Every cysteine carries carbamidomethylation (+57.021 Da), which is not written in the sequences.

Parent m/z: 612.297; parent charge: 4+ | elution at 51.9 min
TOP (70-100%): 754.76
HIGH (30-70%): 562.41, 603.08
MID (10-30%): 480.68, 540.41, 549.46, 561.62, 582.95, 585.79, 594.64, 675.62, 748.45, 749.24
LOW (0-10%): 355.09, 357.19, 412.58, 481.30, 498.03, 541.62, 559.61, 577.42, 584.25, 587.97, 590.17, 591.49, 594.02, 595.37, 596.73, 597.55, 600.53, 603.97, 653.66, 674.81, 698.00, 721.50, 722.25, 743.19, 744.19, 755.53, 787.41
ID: AIVAHCEDNSLIYGGAMHEGK(+8.01)R(+10.01) (45%) or anything else (55%)
Precursor neutral mass: 2445.159 Da
Interpreted peaks: 355.09 = b4 | 480.68 = y9^2+ | 549.46 = b10^2+ | 562.41 = y10^2+ | 596.73 = b11-18^2+ | 675.62 = y12^2+ | 754.76 = y20^3+ or b21^3+

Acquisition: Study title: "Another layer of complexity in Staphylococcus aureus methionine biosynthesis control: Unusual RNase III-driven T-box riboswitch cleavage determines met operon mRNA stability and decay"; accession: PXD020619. Sampled organism(s): Staphylococcus aureus subsp. aureus str. Newman. The protease used was trypsin. The experiment used CID for fragmentation. Expect fragment mass errors of up to 0.5 m/z.